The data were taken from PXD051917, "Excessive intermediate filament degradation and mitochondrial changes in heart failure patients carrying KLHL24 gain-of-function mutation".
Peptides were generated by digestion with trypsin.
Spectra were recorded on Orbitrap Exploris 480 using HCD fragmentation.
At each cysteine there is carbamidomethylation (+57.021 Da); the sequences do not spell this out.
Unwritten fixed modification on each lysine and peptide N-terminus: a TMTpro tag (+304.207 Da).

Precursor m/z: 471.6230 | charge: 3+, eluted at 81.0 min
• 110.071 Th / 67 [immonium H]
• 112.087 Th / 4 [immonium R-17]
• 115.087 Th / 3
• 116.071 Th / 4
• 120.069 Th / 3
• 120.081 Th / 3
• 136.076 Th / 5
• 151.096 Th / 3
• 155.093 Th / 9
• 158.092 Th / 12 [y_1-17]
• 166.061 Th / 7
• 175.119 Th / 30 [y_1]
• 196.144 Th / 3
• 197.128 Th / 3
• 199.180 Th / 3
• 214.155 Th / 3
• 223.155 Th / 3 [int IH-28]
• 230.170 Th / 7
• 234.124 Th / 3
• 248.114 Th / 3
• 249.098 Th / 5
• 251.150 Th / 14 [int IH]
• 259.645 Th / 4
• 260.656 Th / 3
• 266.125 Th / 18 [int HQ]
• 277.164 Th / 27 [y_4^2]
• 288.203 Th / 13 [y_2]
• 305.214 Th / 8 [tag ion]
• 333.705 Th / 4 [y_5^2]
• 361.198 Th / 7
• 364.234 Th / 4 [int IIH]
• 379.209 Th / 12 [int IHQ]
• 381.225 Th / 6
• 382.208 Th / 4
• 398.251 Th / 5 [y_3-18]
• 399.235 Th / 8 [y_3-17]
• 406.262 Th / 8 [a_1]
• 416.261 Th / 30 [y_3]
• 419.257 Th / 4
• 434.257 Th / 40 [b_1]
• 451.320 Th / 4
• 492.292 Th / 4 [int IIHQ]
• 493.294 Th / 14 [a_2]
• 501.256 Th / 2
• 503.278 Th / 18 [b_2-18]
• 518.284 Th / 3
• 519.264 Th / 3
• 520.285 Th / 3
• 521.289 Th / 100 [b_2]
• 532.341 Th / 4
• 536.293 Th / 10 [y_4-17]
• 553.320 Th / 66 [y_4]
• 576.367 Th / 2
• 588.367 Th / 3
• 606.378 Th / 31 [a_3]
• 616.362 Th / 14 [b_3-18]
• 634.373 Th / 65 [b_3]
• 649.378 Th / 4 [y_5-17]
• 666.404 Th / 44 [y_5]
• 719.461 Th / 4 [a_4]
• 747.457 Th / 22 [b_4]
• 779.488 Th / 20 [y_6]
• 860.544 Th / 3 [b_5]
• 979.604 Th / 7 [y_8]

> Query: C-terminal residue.
Arginine [R].

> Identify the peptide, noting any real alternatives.
1. ESIIIHQLR 99%

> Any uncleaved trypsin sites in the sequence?
There are none.

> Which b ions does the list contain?
b1, b2, b3, b4 and b5.

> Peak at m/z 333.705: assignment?
The peak at m/z 333.705 is y_5^2: the last 5 residues (IHQLR), charge 2+.